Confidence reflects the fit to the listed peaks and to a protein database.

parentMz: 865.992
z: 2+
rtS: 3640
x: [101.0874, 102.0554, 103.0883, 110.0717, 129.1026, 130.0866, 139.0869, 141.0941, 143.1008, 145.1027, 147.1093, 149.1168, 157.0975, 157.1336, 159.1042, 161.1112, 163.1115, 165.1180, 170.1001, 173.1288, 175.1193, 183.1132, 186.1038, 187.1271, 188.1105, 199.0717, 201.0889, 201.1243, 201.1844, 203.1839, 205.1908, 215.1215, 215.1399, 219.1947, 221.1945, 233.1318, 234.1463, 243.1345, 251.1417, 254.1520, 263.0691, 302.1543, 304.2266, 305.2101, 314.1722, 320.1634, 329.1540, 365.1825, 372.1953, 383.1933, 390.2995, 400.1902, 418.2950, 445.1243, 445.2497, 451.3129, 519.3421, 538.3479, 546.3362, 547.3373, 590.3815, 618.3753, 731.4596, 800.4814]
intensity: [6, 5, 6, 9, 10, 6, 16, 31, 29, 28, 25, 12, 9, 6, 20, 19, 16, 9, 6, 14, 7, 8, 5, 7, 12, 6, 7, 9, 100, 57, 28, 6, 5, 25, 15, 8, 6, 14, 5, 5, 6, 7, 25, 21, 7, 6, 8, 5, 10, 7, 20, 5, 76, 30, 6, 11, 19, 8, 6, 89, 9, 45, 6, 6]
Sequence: (itraq8)-LEAISIM(ox)DSK(itraq8) 99%
Modified residues: an iTRAQ 8-plex tag on the N-terminus, oxidation on M7 and an iTRAQ 8-plex tag on K10 | Elemental formula: C61[13C]14H131N17[15N]2O24S | Calculated mass: 1729.9745 Da | Backbone bonds with an ion: 6 of 9 | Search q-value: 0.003
Fragment matches: b2 547.3373, b1 418.2950, b3 618.3753, intact tag 305.2101, a1 390.2995, a2 519.3421, y1 451.3129, a3 590.3815, y2 538.3479, internal-EAI 314.1722, b5-H2O 800.4814, b4 731.4596, immonium E 102.0554

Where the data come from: The sample derives from Rattus rattus. Sample conditions: material: INS-1E insulinoma cells; strain: INS-1E. enzyme=trypsin. The measurements used LTQ Orbitrap Velos as the mass spectrometer and HCD for fragmentation.